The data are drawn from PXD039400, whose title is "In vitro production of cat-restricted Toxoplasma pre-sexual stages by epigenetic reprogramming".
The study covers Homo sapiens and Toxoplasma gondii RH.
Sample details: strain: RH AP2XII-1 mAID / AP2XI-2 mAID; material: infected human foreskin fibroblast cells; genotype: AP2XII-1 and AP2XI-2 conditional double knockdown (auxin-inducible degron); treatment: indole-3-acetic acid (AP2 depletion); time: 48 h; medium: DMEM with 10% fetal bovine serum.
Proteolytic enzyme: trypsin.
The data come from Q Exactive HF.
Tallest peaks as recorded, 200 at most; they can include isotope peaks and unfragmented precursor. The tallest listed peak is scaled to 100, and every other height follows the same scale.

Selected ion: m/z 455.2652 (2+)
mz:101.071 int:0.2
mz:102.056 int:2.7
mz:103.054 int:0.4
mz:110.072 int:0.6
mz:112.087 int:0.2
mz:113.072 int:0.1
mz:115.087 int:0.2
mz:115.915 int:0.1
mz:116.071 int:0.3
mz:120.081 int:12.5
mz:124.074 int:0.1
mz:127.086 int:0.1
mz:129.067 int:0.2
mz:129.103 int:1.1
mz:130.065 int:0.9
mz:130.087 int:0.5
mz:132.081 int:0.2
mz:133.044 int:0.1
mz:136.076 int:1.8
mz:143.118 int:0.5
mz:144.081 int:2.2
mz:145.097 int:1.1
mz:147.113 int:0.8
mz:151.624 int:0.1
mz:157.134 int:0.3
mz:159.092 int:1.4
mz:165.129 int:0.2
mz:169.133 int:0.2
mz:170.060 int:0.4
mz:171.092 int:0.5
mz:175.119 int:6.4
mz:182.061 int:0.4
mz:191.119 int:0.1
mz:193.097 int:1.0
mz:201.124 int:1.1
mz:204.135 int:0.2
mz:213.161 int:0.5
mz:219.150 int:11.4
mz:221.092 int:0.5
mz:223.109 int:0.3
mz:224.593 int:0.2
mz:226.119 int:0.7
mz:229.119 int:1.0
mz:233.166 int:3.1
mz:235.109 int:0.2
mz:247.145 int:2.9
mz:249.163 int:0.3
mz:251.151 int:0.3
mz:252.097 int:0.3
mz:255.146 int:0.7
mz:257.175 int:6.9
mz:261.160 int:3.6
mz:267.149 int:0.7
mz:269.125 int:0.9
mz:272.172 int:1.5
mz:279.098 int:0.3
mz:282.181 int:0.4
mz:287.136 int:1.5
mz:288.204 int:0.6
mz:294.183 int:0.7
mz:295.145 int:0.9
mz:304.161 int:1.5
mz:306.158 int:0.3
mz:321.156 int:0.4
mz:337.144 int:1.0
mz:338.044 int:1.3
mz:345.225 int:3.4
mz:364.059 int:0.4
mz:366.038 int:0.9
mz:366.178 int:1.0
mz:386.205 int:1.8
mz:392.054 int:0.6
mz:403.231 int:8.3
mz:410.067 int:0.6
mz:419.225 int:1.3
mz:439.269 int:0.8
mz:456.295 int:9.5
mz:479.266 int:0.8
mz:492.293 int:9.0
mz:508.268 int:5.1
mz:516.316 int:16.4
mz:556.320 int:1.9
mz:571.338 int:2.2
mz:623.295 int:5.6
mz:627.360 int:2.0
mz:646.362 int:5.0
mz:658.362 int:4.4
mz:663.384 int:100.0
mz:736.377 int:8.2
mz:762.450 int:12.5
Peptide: FVFLVER, probability 99%
Modified residues: none
Formula: C45H68N10O10
Share of listed intensity explained: 67%
Bond coverage: 6 of 6
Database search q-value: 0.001
Observed mass: 908.516 Da
Order not fixed by the main ion series: none
Peak annotations: 102.056 imm(E), 112.087 imm(R-NH3), 120.081 imm(F), 175.119 y1, 201.124 internal-VE-CO, 213.161 internal-LV, 219.150 a2, 229.119 internal-VE, 233.166 internal-FL-CO, 247.145 b2, 261.160 internal-FL, 287.136 y2-NH3, 304.161 y2, 386.205 y3-NH3, 403.231 y3, 516.316 y4, 646.362 y5-NH3, 663.384 y5, 762.450 y6